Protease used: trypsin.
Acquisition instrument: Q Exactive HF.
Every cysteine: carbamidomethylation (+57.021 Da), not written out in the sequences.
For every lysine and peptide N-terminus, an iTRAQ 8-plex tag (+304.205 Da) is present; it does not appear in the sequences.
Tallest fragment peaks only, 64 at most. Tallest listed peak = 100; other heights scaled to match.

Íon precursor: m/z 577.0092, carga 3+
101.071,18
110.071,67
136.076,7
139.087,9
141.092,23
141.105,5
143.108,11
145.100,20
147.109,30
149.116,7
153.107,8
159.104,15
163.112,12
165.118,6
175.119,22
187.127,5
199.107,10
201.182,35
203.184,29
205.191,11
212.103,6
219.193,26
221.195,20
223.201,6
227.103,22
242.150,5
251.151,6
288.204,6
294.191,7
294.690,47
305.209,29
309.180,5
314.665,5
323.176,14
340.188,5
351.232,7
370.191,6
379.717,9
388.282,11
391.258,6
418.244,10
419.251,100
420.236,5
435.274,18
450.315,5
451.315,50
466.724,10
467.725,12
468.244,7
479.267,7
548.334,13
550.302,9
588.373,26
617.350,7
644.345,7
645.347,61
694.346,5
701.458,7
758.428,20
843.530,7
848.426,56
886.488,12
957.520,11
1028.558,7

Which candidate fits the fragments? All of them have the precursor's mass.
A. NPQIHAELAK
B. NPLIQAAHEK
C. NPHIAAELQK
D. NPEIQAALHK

Pick D, NPEIQAALHK. In terms of matched b and y ions, the counts are 2 for A, 2 for B, 2 for C and 12 for D.

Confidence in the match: secure
Annotated peaks: 451.315 = y1, 588.373 = y2, 294.690 = y2^2+, 701.458 = y3, 351.232 = y3^2+, 843.530 = y5, 419.251 = b1, 645.347 = b3, 758.428 = b4, 886.488 = b5, 957.520 = b6, 1028.558 = b7, 391.258 = a1, 617.350 = a3, 199.107 = int PE-CO, 227.103 = int PE, 242.150 = int IQ, 251.151 = int LH, 468.244 = int PEIQ, 101.071 = imm Q, 110.071 = imm H, 305.209 = intact tag